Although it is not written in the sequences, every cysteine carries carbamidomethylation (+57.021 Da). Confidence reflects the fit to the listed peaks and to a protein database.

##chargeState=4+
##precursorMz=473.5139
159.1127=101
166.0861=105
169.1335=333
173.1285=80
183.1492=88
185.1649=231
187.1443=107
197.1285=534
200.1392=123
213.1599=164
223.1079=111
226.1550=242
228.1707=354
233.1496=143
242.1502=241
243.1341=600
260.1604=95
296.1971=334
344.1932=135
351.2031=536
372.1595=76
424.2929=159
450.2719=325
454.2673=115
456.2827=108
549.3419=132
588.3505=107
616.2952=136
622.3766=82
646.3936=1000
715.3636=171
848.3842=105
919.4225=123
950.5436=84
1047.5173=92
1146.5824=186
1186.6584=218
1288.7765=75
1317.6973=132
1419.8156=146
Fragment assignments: 166.0861 (y1 +F) | 223.1079 (y2 +G) | 351.2031 (y3 +K) | 450.2719 (y4 +V) | 549.3419 (y5 +V) | 646.3936 (y6 +P) | 1146.5824 (b10) | 1317.6973 (y12-18) | 159.1127 (a2) | 296.1971 (int. VPV) | 344.1932 (int. SKQ) | 424.2929 (int. KVPV)
Call: VSKQIM[Oxidation]EDAKVPVVKGF
Reliability: 0.90
Chemical formula: C85H143N21O25S
Matched intensity: 40%
Bond coverage: 7 of 16
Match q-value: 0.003
Source protein: Methylcrotonoyl-CoA carboxylase subunit alpha, mitochondrial (mccc-1, O45430)
Species: Caenorhabditis elegans
Termini: one end was not made by the enzyme

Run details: Sample source (organism): Caenorhabditis elegans. Sample details: strain: syp-4::ha(ie29); gfp::cosa-1(meIs8); genotype: HA-tagged SYP-4, GFP-tagged COSA-1; material: meiotic nuclei from germline; time: young adult (48 hours after L1); medium: peptone-enriched nematode growth medium with E. coli OP50; treatment: bait: anti-HA antibody (SYP-4::HA); extract: anti-HA immunoprecipitation, in-gel digestion. Digestion protease: chymotrypsin.